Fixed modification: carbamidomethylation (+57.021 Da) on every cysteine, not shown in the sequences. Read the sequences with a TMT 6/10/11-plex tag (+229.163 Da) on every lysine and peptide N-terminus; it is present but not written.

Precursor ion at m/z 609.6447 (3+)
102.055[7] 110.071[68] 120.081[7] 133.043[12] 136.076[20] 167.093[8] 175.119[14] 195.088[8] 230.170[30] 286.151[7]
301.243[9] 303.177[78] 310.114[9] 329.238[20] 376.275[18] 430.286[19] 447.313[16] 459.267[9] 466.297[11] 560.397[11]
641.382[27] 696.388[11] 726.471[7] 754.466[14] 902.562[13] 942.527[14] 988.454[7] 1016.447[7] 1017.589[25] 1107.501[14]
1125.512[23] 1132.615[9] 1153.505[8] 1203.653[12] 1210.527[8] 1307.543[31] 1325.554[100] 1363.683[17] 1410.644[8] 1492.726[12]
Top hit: VTPNLMGHLCGN(+0.98)QR
Estimated probability: 0.99
Other candidates: none
Cleavages seen: 7 of 13
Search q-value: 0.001
From protein: Extracellular matrix protein 1 (ECM1, Q16610)
Location: 417-430
Fragment ions: imm(H) (110.071), imm(C(cam)) (133.043), y1+ (175.119), cleaved tag (230.170), y2-NH3+ (286.151), a1+ (301.243), y2+ (303.177), b1+ (329.238), b2+ (430.286), b4+ (641.382), a5+ (726.471), b5+ (754.466), b7+ (942.527)

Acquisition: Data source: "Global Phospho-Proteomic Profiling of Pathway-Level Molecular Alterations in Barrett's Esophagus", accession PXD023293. The biological source of the sample is Homo sapiens. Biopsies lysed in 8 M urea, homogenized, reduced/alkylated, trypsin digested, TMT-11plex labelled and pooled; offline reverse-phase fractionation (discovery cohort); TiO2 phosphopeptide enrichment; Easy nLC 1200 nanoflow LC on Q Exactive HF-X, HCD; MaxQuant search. Conditions of this sample: material: esophageal biopsy; multiplexed: Barrett's esophagus, paired adjacent normal and non-Barrett's control biopsies. The proteins had been digested by trypsin. The data come from Q Exactive HF-X. The peak lists were processed by MaxQuant, which moves fragments of known charge to their 1+ m/z.